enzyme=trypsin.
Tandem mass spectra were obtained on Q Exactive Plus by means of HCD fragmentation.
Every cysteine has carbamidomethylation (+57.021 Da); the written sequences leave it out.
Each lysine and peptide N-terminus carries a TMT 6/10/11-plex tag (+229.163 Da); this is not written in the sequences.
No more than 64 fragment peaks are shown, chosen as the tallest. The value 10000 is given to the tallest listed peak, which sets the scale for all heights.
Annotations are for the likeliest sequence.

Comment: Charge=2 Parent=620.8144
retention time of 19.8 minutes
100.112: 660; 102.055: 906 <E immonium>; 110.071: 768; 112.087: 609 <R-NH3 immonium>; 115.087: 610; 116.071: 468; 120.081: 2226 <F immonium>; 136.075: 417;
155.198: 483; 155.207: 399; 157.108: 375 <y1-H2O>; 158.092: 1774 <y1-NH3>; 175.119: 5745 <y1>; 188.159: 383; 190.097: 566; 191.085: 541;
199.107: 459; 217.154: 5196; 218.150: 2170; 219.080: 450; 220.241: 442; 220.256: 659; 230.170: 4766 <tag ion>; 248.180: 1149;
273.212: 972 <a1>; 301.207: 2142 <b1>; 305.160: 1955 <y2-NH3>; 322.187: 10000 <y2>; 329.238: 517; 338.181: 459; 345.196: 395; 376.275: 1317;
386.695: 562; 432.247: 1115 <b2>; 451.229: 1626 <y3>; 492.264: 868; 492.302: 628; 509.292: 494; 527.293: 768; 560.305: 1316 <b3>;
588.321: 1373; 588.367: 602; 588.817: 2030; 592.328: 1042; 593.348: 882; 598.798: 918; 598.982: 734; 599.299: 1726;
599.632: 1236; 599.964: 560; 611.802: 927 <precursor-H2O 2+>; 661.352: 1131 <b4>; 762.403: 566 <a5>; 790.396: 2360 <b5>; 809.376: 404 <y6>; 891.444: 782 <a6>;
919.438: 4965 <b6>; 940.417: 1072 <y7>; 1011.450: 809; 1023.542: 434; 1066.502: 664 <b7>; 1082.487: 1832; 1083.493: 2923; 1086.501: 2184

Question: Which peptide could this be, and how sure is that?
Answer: AMQTEEFR
Confidence: confident, 99%

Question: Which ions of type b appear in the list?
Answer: b1, b2, b3, b4, b5, b6 and b7.